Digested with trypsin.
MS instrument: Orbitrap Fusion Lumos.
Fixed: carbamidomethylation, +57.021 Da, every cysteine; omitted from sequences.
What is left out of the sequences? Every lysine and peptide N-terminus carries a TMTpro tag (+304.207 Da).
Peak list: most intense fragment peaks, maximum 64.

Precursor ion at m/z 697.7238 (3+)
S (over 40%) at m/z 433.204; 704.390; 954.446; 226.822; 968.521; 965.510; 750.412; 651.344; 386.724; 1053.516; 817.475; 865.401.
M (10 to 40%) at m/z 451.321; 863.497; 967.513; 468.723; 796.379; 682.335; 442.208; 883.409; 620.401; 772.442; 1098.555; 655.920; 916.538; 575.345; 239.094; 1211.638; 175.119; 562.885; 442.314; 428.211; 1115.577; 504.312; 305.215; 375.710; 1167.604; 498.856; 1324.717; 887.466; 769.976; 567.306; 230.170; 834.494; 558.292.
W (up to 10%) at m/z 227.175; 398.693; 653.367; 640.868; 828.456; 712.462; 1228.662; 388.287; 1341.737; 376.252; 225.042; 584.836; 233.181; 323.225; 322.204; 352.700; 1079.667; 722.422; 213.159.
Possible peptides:
1. MTNVLIVEDEQAIRR, probability 0.99
Elemental formula: C83[13C]7H156N24[15N]2O28S | Monoisotopic mass: 2090.1479 Da | Mass error: +0.8 ppm | Cleavages seen: 9 of 14 | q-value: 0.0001 | Order not shown by the fragments: T2-N3, V7-E8, Q11-R14
Matched peaks:
b(4)	750.412
b(3)	651.344
y(6)²⁺	386.724
b(5)	863.497
y(6)	772.442
y(9)-NH3	1098.555
y(10)-NH3	1211.638
y(1)	175.119
y(9)	1115.577
tag ion	305.215
y(11)-NH3	1324.717
y(7)	887.466
y(9)²⁺	558.292
y(14)²⁺	828.456
y(10)	1228.662
y(11)	1341.737
y(5)²⁺	322.204
a(4)	722.422
Likely interfering peptide: AAGAELVGM(+15.99)EDLADQIKK/4 at m/z 697.65, with y(1) 451.321, b(3) 504.312, b(4) 575.345, b(5) 704.390, b(6) 817.475, b(7) 916.538